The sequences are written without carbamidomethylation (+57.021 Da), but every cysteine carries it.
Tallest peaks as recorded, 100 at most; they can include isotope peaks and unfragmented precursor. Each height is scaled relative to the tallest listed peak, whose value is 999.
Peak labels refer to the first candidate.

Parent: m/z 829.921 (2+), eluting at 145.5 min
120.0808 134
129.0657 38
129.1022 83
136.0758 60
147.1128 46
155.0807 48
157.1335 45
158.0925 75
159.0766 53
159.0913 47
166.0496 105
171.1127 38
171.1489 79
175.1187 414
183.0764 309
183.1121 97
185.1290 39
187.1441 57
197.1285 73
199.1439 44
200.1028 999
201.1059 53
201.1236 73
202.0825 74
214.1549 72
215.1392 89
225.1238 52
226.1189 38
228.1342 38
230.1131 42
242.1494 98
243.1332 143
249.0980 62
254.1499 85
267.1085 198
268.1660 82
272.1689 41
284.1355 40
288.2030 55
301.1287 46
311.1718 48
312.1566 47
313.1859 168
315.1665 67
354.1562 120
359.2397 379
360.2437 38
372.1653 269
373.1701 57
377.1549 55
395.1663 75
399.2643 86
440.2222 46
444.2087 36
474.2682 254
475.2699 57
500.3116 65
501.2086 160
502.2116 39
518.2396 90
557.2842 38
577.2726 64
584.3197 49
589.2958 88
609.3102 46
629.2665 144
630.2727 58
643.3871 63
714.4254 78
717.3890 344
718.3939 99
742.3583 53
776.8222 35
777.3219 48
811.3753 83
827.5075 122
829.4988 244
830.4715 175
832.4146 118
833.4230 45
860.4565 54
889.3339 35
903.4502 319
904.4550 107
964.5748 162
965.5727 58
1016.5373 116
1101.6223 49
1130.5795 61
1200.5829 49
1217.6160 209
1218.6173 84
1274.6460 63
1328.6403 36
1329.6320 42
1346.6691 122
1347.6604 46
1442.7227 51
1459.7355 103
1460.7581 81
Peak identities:
m/z 175.1187: y1 +R
m/z 288.2030: y2 +L
m/z 359.2397: y3 +A
m/z 474.2682: y4 +D
m/z 589.2958: y5 +D
m/z 717.3890: y6 +K
m/z 832.4146: y7 +D
m/z 903.4502: y8 +A
m/z 1016.5373: y9 +I
m/z 1130.5795: y10 +N
m/z 1217.6160: y11 +S
m/z 609.3102: y11++
m/z 1459.7355: y13 +LE
m/z 200.1028: b2 +AQ
m/z 313.1859: b3 +L
m/z 158.0925: y1-NH3
m/z 557.2842: y10-NH3++
m/z 1200.5829: y11-NH3
m/z 1328.6403: y12-H2O
m/z 1329.6320: y12-NH3
m/z 1442.7227: y13-NH3
m/z 183.0764: b2-NH3
m/z 157.1335: internal IA-CO
m/z 185.1290: internal IA
m/z 202.0825: internal SN
m/z 214.1549: internal QL-CO
m/z 215.1392: internal LE-CO
m/z 225.1238: internal LE-H2O
m/z 228.1342: internal NI
m/z 242.1494: internal QL
m/z 243.1332: internal LE
m/z 315.1665: internal SNI
m/z 444.2087: internal LESN
m/z 201.1059: b2 M+1
m/z 360.2437: y3 M+1
m/z 475.2699: y4 M+1
m/z 718.3939: y6 M+1
m/z 833.4230: y7 M+1
m/z 904.4550: y8 M+1
m/z 1218.6173: y11 M+1
Putative peptide: AQLESNIADKDDALR, very high
Modifications: none
Formula: C68H115N21O27
Matched intensity: 54%
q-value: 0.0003
Protein: Tektin (CHLREDRAFT_24358, A8J8F6)
Termini: one end was not made by the enzyme

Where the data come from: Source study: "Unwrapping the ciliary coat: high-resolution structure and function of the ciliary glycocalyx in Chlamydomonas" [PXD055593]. Sample origin: Chlamydomonas reinhardtii. Conditions of this sample: strain: M32; genotype: wild type; material: isolated cilia. Protein digestion was performed with trypsin. The instrument in this experiment was Q Exactive HF; ions were fragmented by HCD.